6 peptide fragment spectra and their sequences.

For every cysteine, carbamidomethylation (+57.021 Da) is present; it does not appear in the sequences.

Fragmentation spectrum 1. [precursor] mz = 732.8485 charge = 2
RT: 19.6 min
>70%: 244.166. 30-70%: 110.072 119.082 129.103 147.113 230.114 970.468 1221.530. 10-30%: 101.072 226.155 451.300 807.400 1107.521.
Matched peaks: 101.072 Q immonium; 110.072 H immonium; 129.103 y1-H2O; 147.113 y1; 226.155 y2-H2O; 230.114 b2; 244.166 y2; 807.400 y6; 970.468 y7; 1107.521 y8; 1221.530 b9
Possible sequences:
1. TQQHYYERDPK	99%
Mods: none; Bonds covered: 6 of 10; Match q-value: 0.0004; Measured neutral mass: 1463.682 Da

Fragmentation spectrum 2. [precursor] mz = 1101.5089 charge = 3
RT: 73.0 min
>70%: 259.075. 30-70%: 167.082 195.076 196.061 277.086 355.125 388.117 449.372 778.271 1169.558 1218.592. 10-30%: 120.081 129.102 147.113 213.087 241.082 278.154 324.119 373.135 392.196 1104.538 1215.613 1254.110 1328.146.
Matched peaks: 120.081 F immonium; 129.102 y1-H2O; 147.113 y1; 213.087 b2-CH4SO; 259.075 b2-H2O; 277.086 b2; 278.154 y2; 355.125 internal EEN-H2O; 373.135 internal EEN; 388.117 b3-H2O; 392.196 y3; 778.271 b6-H2O; 1104.538 y19^2+; 1218.592 y21^2+; 1254.110 y22^2+
Possible sequences:
1. EM[Oxidation]EENFAVEAANYQDTIGRLQDEIQNMK	90%
Mods: oxidation on M2; Bonds covered: 7 of 27; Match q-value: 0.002; Measured neutral mass: 3301.505 Da

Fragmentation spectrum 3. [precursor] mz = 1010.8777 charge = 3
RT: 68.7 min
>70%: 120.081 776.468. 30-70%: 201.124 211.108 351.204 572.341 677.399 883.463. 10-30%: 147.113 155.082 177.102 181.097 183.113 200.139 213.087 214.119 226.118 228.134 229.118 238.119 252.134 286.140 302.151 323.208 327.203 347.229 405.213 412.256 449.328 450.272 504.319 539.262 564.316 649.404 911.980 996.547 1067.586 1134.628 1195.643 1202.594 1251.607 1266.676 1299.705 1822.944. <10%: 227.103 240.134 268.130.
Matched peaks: 120.081 F immonium; 147.113 y1; 155.082 internal PG; 200.139 internal NI-CO; 201.124 a2; 211.108 b2-H2O; 214.119 internal VN; 226.118 internal PQ; 228.134 internal NI; 229.118 b2; 252.134 internal PPG; 268.130 b3-H2O; 286.140 b3; 302.151 internal GFP; 327.203 internal VNI; 347.229 y3; 351.204 internal PPGV; 450.272 internal PPGVV; 564.316 internal PPGVVN; 572.341 y5; 883.463 y8; 911.980 y19^2+; 996.547 y9; 1067.586 y10; 1195.643 y12; 1266.676 y13; 1299.705 y27^2+; 1822.944 y19
Possible sequences:
1. EVGFPPGVVNIVPGFGPTAGAAISSHPQISK	90%
Mods: none; Bonds covered: 12 of 30; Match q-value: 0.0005; Measured neutral mass: 3029.611 Da

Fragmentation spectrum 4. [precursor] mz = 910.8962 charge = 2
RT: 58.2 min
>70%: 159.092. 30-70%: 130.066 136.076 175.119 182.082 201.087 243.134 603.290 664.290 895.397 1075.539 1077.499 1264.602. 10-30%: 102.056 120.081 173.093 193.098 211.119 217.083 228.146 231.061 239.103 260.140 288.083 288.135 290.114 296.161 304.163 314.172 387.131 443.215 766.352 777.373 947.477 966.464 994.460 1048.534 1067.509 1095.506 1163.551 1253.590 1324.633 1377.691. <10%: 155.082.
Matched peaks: 102.056 E immonium; 136.076 Y immonium; 159.092 W immonium; 182.082 y1; 211.119 b2-NH3; 228.146 b2; 239.103 y2; 288.083 internal DDG; 603.290 b5; 766.352 b6; 895.397 b7; 966.464 a8; 994.460 b8; 1077.499 b9-H2O; 1095.506 b9
Possible sequences:
1. ARYPDYEVTWADDGY	99%
Mods: none; Bonds covered: 8 of 14; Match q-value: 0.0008; Measured neutral mass: 1819.778 Da

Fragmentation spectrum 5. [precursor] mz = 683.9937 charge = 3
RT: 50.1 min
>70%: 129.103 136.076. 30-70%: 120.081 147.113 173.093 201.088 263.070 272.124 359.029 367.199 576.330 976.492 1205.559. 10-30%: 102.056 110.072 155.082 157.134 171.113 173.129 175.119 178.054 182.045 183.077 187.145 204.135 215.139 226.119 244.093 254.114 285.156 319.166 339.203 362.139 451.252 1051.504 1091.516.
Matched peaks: 102.056 a1; 129.103 y1-H2O; 147.113 y1; 173.093 a2; 183.077 b2-H2O; 201.088 b2; 254.114 b3-H2O; 272.124 b3; 362.139 internal VDM[Oxidation]; 367.199 b4-H2O; 576.330 y4; 976.492 y8; 1091.516 y9; 1205.559 y10
Possible sequences:
1. EAALVDM[Oxidation]VNDGVEDLRCK	90%
Mods: oxidation on M7; Bonds covered: 7 of 17; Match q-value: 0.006; Measured neutral mass: 2048.959 Da

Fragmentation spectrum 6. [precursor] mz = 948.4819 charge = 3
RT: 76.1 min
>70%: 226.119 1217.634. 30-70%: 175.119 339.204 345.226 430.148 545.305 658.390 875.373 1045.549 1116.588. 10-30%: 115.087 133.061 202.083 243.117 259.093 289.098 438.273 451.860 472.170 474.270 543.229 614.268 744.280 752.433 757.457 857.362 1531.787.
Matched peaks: 175.119 y1; 202.083 internal SN; 226.119 internal PQ; 289.098 internal CQ; 339.204 internal IPQ; 345.226 y3; 438.273 internal PQLV; 472.170 b5-H2O; 474.270 y4; 545.305 y5; 658.390 y6; 744.280 b8-H2O; 757.457 y7; 857.362 b9-H2O; 875.373 b9; 1045.549 y9; 1116.588 y10; 1217.634 y11; 1531.787 y14
Possible sequences:
1. EGTDSSQGIPQLVSNITACQVIAEAVR	90%
Mods: only the fixed ones; Bonds covered: 11 of 26; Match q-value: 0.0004; Measured neutral mass: 2842.424 Da

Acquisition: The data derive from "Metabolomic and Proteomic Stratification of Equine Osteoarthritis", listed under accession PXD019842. The sample was sourced from Equus caballus. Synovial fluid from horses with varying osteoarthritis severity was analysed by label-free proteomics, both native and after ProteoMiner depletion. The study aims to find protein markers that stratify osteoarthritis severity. The proteins had been digested by trypsin. Recorded on Q Exactive.